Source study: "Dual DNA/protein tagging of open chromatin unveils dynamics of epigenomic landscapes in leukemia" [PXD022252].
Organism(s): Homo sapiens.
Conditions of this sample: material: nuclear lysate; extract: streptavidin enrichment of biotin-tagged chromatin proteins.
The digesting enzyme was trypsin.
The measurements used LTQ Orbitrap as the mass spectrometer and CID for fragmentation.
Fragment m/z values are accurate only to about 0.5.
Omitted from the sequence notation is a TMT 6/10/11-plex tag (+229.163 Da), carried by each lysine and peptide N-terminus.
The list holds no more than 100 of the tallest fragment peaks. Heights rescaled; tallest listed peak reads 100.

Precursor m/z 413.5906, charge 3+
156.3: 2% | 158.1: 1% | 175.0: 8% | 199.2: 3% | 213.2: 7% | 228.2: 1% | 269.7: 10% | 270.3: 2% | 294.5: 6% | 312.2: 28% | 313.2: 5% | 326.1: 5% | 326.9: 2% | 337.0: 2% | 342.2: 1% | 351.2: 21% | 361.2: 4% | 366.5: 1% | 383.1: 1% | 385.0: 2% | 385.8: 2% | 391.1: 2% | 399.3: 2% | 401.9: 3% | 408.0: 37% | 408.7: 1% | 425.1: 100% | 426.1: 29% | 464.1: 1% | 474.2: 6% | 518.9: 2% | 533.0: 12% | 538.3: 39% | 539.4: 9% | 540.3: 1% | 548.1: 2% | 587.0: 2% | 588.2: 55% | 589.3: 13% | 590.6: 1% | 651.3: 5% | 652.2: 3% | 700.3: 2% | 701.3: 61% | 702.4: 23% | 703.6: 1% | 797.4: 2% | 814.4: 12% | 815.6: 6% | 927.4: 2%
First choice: MLNLLIHR 0.99
Calculated mass: 1237.7532 Da
Precursor mass error: -2.6 ppm
Matched intensity: 84%
Cleavages seen: 7 of 7
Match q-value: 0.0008
Organism: Homo sapiens
Neutral mass: 1237.750 Da
Peptide ends: one end was not made by the enzyme
Peaks accounted for: y1 (175.0), y3(2+) (213.2), y4(2+) (269.7), y2 (312.2), y5(2+) (326.1), b4(2+) (351.2), b1 (361.2), y3 (425.1), y3 M+1 (426.1), b2 (474.2), b7(2+) (533.0), y4 (538.3), y4 M+1 (539.4), b3 (588.2), b3 M+1 (589.3), y5 (651.3), y5 M+1 (652.2), b4 (701.3), b4 M+1 (702.4), b5-17 (797.4), b5 (814.4), b5 M+1 (815.6), b6 (927.4)